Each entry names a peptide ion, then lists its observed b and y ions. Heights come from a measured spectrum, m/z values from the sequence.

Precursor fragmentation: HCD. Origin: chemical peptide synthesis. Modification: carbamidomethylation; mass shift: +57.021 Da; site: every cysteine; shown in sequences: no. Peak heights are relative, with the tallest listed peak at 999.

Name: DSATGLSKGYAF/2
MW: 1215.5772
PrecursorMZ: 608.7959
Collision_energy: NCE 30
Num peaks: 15
166.086 999 y1
203.066 220 b2
237.123 420 y2
274.103 210 b3
375.151 180 b4
545.257 90 b6
585.303 120 y5
672.335 509 y6
785.419 190 y7
817.405 130 b9
842.441 729 y8
943.488 480 y9
980.468 210 b10
1014.525 140 y10
1051.505 110 b11

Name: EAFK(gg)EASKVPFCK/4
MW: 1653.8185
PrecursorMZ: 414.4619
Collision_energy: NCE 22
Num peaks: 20
147.113 50 y1
201.087 60 b2
276.136 280 y4 2+
295.650 10 b4 2+
307.143 140 y2
312.837 60 y8 3+
325.670 60 y5 2+
389.718 60 y6 2+
433.234 579 y7 2+
436.564 260 y10 3+
454.212 110 y3
468.752 869 y8 2+
485.587 160 y11 3+
509.266 70 y12 3+
533.273 909 y9 2+
551.265 999 y4
650.333 210 y5
654.342 20 y10 2+
778.428 20 y6
865.460 40 y7

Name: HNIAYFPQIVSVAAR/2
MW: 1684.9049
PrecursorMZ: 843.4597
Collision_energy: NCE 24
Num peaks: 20
175.119 40 y1
252.109 649 b2
317.193 60 y3
365.193 440 b3
436.230 340 b4
470.782 30 y9 2+
503.294 70 y5
599.294 420 b5
602.362 50 y6
715.446 20 y7
746.362 529 b6
774.930 70 y14 2+
940.557 999 y9
1084.557 50 b9
1087.626 639 y10
1183.626 50 b10
1250.689 490 y11
1321.726 589 y12
1434.810 490 y13
1548.853 160 y14

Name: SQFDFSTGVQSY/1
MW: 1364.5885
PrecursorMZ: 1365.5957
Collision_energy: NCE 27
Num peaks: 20
182.081 100 y1
216.098 569 b2
269.113 20 y2
363.166 170 b3
397.172 529 y3
478.193 629 b4
496.240 70 y4
553.262 80 y5
625.262 669 b5
654.309 529 y6
712.294 320 b6
741.341 450 y7
813.341 250 b7
870.363 629 b8
888.410 200 y8
969.431 999 b9
1003.437 50 y9
1097.490 290 b10
1150.505 120 y10
1184.522 290 b11

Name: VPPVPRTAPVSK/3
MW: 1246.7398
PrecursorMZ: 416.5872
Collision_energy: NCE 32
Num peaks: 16
147.113 180 y1
197.128 250 b2
234.145 300 y2
294.181 20 b3
409.748 20 b8 2+
428.256 200 y8 2+
430.266 50 y4
458.274 70 b9 2+
477.790 40 y9 2+
526.317 999 y10 2+
574.843 210 y11 2+
818.488 200 b8
855.505 410 y8
915.541 30 b9
954.573 40 y9
1051.626 50 y10

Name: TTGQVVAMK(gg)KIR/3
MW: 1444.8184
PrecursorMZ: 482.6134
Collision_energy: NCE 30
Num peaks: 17
203.103 170 b2
288.203 40 y2
329.722 30 y4 2+
395.242 40 y5 2+
430.760 110 y6 2+
480.295 220 y7 2+
487.251 10 b5
529.829 220 y8 2+
586.320 10 b6
593.858 90 y9 2+
622.369 999 y10 2+
658.436 120 y4
672.893 310 y11 2+
789.476 140 y5
860.513 280 y6
959.582 180 y7
1058.650 70 y8

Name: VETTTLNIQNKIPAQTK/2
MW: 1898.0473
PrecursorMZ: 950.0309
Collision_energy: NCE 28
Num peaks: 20
229.118 80 b2
248.160 80 y2
330.166 20 b3
376.219 30 y3
447.256 20 y4
544.309 999 y5
657.393 90 y6
734.928 60 y13 2+
759.388 20 b7
785.488 90 y7
835.975 200 y15 2+
872.472 80 b8
899.531 100 y8
900.497 30 y16 2+
1027.589 150 y9
1140.674 80 y10
1242.669 30 b11
1254.716 180 y11
1355.753 410 b12
1367.801 50 y12

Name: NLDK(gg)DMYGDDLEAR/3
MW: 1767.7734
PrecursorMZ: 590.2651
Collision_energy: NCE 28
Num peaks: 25
175.119 70 y1
228.134 210 b2
244.645 10 y4 2+
246.156 190 y2
302.158 20 y5 2+
343.161 20 b3
375.199 270 y3
388.183 10 y7 2+
416.187 20 b6 2+
469.714 80 y8 2+
488.283 270 y4
603.310 310 y5
700.326 50 b5
713.817 110 y11 2+
718.337 260 y6
762.320 40 b12 2+
771.330 270 y12 2+
775.358 999 y7
827.872 30 y13 2+
831.367 100 b6
938.421 300 y8
994.430 20 b7
1051.451 10 b8
1069.462 90 y9
1184.489 140 y10

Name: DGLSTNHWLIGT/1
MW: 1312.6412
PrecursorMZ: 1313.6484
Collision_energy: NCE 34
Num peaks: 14
286.140 150 b3
373.172 50 b4
474.219 10 b5
588.262 50 b6
589.334 20 y5
725.321 999 b7
726.393 110 y6
840.436 20 y7
911.401 839 b8
1024.485 699 b9
1028.516 20 y9
1137.569 270 b10
1194.590 70 b11
1198.621 20 y11

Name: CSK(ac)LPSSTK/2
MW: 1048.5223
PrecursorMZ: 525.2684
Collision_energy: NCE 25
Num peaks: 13
147.113 90 y1
248.070 120 b2
248.160 30 y2
335.193 40 y3
401.737 50 y7 2+
418.175 360 b3
422.225 50 y4
445.253 40 y8 2+
519.277 999 y5
531.260 240 b4
632.361 370 y6
802.467 310 y7
889.499 90 y8

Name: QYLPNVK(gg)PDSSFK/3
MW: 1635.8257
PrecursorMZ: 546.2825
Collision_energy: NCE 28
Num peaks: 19
147.113 20 y1
292.129 40 b2
294.181 10 y2
340.666 130 y6 2+
381.213 10 y3
405.213 60 b3
461.735 120 y7 2+
468.245 70 y4
502.266 70 b4
511.269 30 y8 2+
568.291 20 y9 2+
583.272 30 y5
616.309 40 b5
616.817 390 y10 2+
673.359 70 y11 2+
680.325 999 y6
715.377 80 b6
922.463 70 y7
1021.531 20 y8